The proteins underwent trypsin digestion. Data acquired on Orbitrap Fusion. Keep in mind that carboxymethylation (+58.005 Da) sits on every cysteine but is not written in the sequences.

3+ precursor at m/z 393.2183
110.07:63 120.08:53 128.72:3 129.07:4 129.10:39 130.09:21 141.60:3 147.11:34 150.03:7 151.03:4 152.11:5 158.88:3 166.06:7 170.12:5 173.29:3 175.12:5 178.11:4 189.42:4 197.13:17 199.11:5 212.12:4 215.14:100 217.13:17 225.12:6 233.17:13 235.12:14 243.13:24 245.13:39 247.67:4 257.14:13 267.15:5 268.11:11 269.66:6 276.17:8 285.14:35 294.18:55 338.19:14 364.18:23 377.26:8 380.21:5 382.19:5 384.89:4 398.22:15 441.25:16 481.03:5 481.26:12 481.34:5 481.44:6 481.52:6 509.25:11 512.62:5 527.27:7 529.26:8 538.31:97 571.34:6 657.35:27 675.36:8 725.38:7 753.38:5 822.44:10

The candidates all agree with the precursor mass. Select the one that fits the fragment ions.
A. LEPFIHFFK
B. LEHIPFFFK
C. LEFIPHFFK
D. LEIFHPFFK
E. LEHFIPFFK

Final answer: D, LEIFHPFFK.

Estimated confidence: confident
Labelled peaks: 110.07 is immonium H; 120.08 is immonium F; 129.10 is y1-H2O; 130.09 is y1-NH3; 147.11 is y1; 215.14 is a2; 217.13 is internal PF-CO; 225.12 is b2-H2O; 235.12 is internal HP; 243.13 is b2; 245.13 is internal PF; 257.14 is internal FH-CO; 269.66 is y4²⁺; 276.17 is y2-H2O; 285.14 is internal FH; 294.18 is y2; 338.19 is y5²⁺; 382.19 is internal FHP; 398.22 is internal IFH; 441.25 is y3; 527.27 is internal EIFH; 529.26 is internal FHPF; 538.31 is y4; 675.36 is y5; 822.44 is y6